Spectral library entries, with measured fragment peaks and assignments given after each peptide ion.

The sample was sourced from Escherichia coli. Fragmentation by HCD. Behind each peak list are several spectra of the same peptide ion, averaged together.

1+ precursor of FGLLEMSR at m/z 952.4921
1) 69.074|0.13
2) 69.077|0.09
3) 70.066|0.36
4) 73.376|0.05
5) 84.081|0.11
6) 86.097|1.00 [L/I immonium]
7) 97.366|0.28
8) 105.826|0.12
9) 105.834|0.35
10) 106.250|0.06
11) 110.072|0.12
12) 112.088|0.25 [R-NH3 immonium]
13) 129.102|0.09
14) 129.113|0.05 [R immonium]
15) 136.076|0.26
16) 139.311|0.06
17) 158.093|0.23
18) 175.119|0.90 [y1]
19) 185.130|0.08
20) 205.097|0.12 [b2]
21) 243.134|0.08 [internal LE]
22) 245.124|0.22
23) 249.160|0.06
24) 262.150|0.14 [y2]
25) 269.037|0.06
26) 273.161|0.06
27) 284.103|0.06
28) 298.839|0.06
29) 301.288|0.06
30) 318.181|0.64 [b3]
31) 376.168|0.23
32) 377.591|0.05
33) 383.116|0.06
34) 393.189|0.48 [y3]
35) 403.271|0.08 [a4]
36) 431.268|0.21 [b4]
37) 447.229|0.09
38) 505.208|0.09 [y4-NH3]
39) 532.315|0.10 [a5]
40) 560.313|0.13 [b5]
41) 614.384|0.07
42) 934.484|0.11 [p-H2O]
43) 935.463|0.22 [p-NH3]
Reliability: 0.99

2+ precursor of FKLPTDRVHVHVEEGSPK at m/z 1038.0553
1) 90.095|0.20
2) 92.564|0.07
3) 101.071|0.06
4) 110.071|0.41 [H immonium]
5) 120.081|0.15 [F immonium]
6) 129.102|1.00 [y1-H2O]
7) 130.086|0.08 [y1-NH3]
8) 136.075|0.08
9) 137.116|0.17
10) 147.112|0.19 [y1]
11) 157.133|0.09
12) 167.092|0.12
13) 175.119|0.15
14) 185.127|0.18
15) 186.123|0.07
16) 197.128|0.06
17) 201.087|0.06
18) 209.139|0.10
19) 226.154|0.19 [y2-H2O]
20) 244.165|0.59 [y2]
21) 256.165|0.07
22) 262.150|0.19
23) 270.181|0.22
24) 272.158|0.14
25) 276.170|0.25 [b2]
26) 285.202|0.11
27) 331.196|0.11 [y3]
28) 370.208|0.12 [y4-H2O]
29) 371.243|0.10 [b3-H2O]
30) 388.218|0.11 [y4]
31) 389.254|0.24 [b3]
32) 517.260|0.15 [y5]
33) 628.292|0.07 [y6-H2O]
34) 639.271|0.08
35) 646.302|0.18 [y6]
36) 651.874|0.10
37) 665.870|0.14 [b11++]
38) 745.373|0.10 [y7]
39) 780.424|0.06
40) 782.931|0.22
41) 796.947|0.19
42) 839.469|0.06
43) 843.931|0.07 [y15++]
44) 844.435|0.11 [y15++ 13C]
45) 858.480|0.06 [b7]
46) 882.428|0.15 [y8]
47) 907.465|0.07 [b16-H2O++]
48) 910.544|0.36
49) 916.471|0.07 [b16++]
50) 929.551|0.07
51) 937.546|0.08
52) 938.538|0.16
53) 1009.612|0.74
54) 1029.043|0.08 [p-H2O++]
55) 1029.548|0.13 [p-NH3++]
56) 1066.607|0.08 [a9]
57) 1094.607|0.11 [b9]
58) 1165.681|0.19 [a10]
59) 1193.674|0.15 [b10]
60) 1303.721|0.11
61) 1330.727|0.08 [b11]
62) 1373.718|0.06 [y12]
63) 1401.798|0.08
64) 1687.845|0.09
Reliability: 0.99

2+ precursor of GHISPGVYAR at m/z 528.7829
1) 74.061|0.02
2) 84.045|0.02
3) 84.081|0.06
4) 86.097|0.19 [L/I immonium]
5) 102.055|0.02
6) 104.053|0.05
7) 110.072|0.07 [H immonium]
8) 112.087|0.02 [R-NH3 immonium]
9) 115.087|0.02
10) 116.071|0.01
11) 120.081|0.02
12) 122.072|0.04
13) 129.102|0.09
14) 130.086|0.03
15) 136.076|0.23 [Y immonium]
16) 143.081|0.01
17) 143.118|0.02
18) 147.113|0.05
19) 150.066|0.04
20) 155.081|0.01 [internal PG]
21) 158.092|0.02 [y1-NH3]
22) 166.061|0.02
23) 167.093|0.19 [a2]
24) 175.119|0.15 [y1]
25) 178.061|0.19
26) 185.165|0.02
27) 186.123|0.02
28) 195.088|1.00 [b2]
29) 201.124|0.02 [internal IS]
30) 204.134|0.12
31) 223.155|0.02 [internal HI-CO]
32) 226.155|0.01
33) 229.131|0.01 [y2-NH3]
34) 244.165|0.06
35) 251.150|0.02 [internal HI]
36) 254.150|0.02 [internal PGV]
37) 269.124|0.03
38) 280.177|0.02 [a3]
39) 290.161|0.04 [b3-H2O]
40) 308.172|0.21 [b3]
41) 352.655|0.02
42) 360.166|0.02
43) 366.177|0.02
44) 373.666|0.02
45) 377.193|0.02 [b4-H2O]
46) 392.192|0.02 [y3-NH3]
47) 395.204|0.06 [b4]
48) 409.220|0.01 [y3]
49) 417.213|0.01 [internal PGVY]
50) 500.272|0.02 [y9++]
51) 511.264|0.08
52) 565.309|0.03 [y5]
53) 645.336|0.03 [y6-NH3]
54) 662.362|0.29 [y6]
55) 719.382|0.02
56) 731.381|0.02 [y7-H2O]
57) 732.369|0.02 [y7-NH3]
58) 749.394|0.48 [y7]
59) 844.467|0.01 [y8-H2O]
60) 862.478|0.35 [y8]
Reliability: 0.99

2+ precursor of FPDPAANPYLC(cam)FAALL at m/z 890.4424
1) 103.054|0.04
2) 120.072|0.02
3) 120.081|1.00 [F immonium]
4) 120.088|0.01
5) 120.090|0.01
6) 131.118|0.01
7) 132.102|0.02 [y1]
8) 133.043|0.25 [C(cam) immonium]
9) 136.075|0.04 [Y immonium]
10) 147.113|0.01
11) 157.133|0.11 [internal AL-CO]
12) 185.128|0.07 [internal AL]
13) 191.118|0.05 [internal FA-CO]
14) 219.113|0.10 [internal FA]
15) 223.450|0.02
16) 245.186|0.15 [y2]
17) 256.166|0.01 [internal AAL]
18) 261.121|0.02 [internal PY]
19) 274.121|0.05 [internal LC(cam)]
20) 280.112|0.09 [internal C(cam)F-CO]
21) 290.150|0.04 [internal FAA]
22) 308.108|0.07 [internal C(cam)F]
23) 359.172|0.01
24) 374.208|0.01 [internal PYL]
25) 379.143|0.21 [internal C(cam)FA]
26) 389.171|0.02
27) 405.692|0.10
28) 421.189|0.02 [internal LC(cam)F]
29) 443.231|0.02
30) 450.180|0.04 [internal C(cam)FAA]
31) 452.211|0.02 [internal PDPAA]
32) 473.228|0.23
33) 487.225|0.26
34) 518.214|0.07
35) 528.246|0.01 [b5]
36) 534.240|0.02 [internal PYLC(cam)]
37) 543.766|0.29
38) 552.281|0.05
39) 557.275|0.01
40) 569.763|0.04
41) 578.277|0.31
42) 599.282|0.09 [b6]
43) 623.781|0.10
44) 651.811|0.09
45) 668.304|0.02
46) 681.302|0.01 [internal PYLC(cam)F]
47) 696.297|0.05 [b7-NH3]
48) 697.316|0.01
49) 707.339|0.01
50) 713.327|0.21 [b7]
51) 733.343|0.01
52) 752.340|0.02 [internal PYLC(cam)FA]
53) 795.369|0.02
54) 810.386|0.01 [b8]
55) 956.412|0.01 [b9-NH3]
56) 973.440|0.24 [b9]
57) 1069.499|0.07 [b10-NH3]
58) 1086.527|0.36 [b10]
59) 1155.548|0.32
60) 1229.529|0.04 [b11-NH3]
61) 1246.560|0.28 [b11]
62) 1393.628|0.01 [b12]
63) 1535.676|0.01
64) 1815.540|0.01
Reliability: 0.95